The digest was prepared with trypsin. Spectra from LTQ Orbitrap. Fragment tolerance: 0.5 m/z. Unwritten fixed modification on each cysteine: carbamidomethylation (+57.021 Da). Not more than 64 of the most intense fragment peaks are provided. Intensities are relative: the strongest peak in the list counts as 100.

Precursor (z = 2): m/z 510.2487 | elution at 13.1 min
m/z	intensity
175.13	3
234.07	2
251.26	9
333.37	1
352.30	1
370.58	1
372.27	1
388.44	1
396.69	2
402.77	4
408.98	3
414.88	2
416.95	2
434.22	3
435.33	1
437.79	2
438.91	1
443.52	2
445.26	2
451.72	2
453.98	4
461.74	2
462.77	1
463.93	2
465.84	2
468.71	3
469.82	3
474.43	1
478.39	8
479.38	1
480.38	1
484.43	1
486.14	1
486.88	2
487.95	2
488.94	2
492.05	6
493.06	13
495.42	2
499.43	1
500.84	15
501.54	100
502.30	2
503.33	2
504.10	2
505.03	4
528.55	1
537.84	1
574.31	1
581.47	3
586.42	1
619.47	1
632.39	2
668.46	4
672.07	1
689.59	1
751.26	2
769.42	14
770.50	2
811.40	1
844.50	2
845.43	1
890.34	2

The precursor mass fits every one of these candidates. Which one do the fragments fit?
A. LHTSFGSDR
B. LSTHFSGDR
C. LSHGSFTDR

A fits best.

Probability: 99%
Ion assignments: 175.13 is y1; 251.26 is b2; 434.22 is y4; 435.33 is y4+i; 453.98 is y8^2; 501.54 is precursor-18^2; 581.47 is y5; 668.46 is y6; 769.42 is y7; 770.50 is y7+i